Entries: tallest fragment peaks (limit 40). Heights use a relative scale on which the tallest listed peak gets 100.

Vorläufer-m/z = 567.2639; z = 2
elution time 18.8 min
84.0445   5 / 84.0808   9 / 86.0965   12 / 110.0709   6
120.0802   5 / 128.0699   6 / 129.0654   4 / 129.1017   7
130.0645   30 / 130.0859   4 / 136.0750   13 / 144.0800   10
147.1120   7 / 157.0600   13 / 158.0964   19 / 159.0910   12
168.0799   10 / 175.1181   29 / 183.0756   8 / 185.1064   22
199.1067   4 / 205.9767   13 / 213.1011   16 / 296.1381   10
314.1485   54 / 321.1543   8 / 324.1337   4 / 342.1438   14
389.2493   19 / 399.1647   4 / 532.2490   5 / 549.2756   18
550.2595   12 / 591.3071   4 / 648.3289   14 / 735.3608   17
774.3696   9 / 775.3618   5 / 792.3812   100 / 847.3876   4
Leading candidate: [Delta:H(2)C(2)]-EWGSGSDTLR
Confidence in the match: highly likely, 85%
Runners-up: -
Error: -1.5 ppm | Explained intensity: 54% | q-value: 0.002 | Species: Mus musculus | Observed mass: 1132.513 Da | Stretches of unproven order: E1-W2, S6-D7, T8-L9
Annotated peaks:
84.0445  imm(E-18)
86.0965  imm(L/I)
128.0699  a1
159.0910  imm(W)
175.1181  y1
314.1485  a2
324.1337  b2-18
342.1438  b2
389.2493  y3
399.1647  b3
591.3071  y5
648.3289  y6
735.3608  y7
774.3696  y8-18
775.3618  y8-17
792.3812  y8

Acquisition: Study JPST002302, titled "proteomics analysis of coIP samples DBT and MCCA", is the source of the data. The sample was sourced from Mus musculus. Conditions of this sample: genotype: wild type; treatment: anti-DBT antibody pull-down. The protease used was trypsin. Fragmentation by HCD; spectra measured on Q Exactive.